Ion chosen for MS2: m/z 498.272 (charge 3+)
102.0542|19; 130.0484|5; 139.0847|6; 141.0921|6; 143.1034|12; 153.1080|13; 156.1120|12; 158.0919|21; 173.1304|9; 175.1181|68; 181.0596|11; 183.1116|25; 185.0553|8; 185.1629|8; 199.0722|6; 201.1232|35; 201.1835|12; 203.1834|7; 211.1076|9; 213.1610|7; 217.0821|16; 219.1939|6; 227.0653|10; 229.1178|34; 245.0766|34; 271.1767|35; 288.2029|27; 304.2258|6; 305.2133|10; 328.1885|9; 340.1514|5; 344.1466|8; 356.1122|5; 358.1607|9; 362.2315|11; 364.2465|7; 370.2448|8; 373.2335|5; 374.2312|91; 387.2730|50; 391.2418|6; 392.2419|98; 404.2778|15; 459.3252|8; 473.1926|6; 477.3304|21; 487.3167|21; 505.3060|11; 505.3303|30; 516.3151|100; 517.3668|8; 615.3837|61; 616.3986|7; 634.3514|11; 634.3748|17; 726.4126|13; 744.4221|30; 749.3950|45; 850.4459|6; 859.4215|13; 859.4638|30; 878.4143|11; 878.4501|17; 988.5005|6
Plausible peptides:
- (itraq8)-SLEDEVEVLR (prob. 99%)
Formula: C57[13C]7H109N16[15N]O23
Monoisotopic mass: 1491.8087 Da
Intensity explained: 72%
Bond coverage: 9 of 9
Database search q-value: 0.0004
Protein: Glucosidase 2 subunit beta (PRKCSH, A0ABI7ZR54)
Protein positions: 167-176
Species: Felis catus
Neutral mass: 1491.794 Da
Ions assigned: 102.0542 -> immonium E, 158.0919 -> y1-NH3, 175.1181 -> y1, 201.1232 -> int. EV-CO, 211.1076 -> int. EV-H2O, 213.1610 -> int. VL, 217.0821 -> int. ED-CO, 227.0653 -> int. ED-H2O, 229.1178 -> int. EV, 245.0766 -> int. ED, 271.1767 -> y2-NH3, 288.2029 -> y2, 305.2133 -> tag ion, 328.1885 -> int. VEV, 340.1514 -> int. LED-H2O, 344.1466 -> int. DEV, 358.1607 -> int. LED, 364.2465 -> a1, 370.2448 -> y3-NH3, 387.2730 -> y3, 392.2419 -> b1, 473.1926 -> int. EDEV, 477.3304 -> a2, 487.3167 -> b2-H2O, 505.3303 -> b2, 516.3151 -> y4, 615.3837 -> y5, 634.3748 -> b3, 726.4126 -> y6-H2O, 744.4221 -> y6, 749.3950 -> b4, 850.4459 -> a5, 859.4638 -> y7, 878.4501 -> b5, 988.5005 -> y8

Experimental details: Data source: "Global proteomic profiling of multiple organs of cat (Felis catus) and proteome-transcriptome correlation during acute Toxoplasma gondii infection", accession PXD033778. Organism: Felis catus. Recorded for this sample: time: 7 days post-infection. The peptides result from digestion with trypsin. Spectra were acquired on TripleTOF 5600.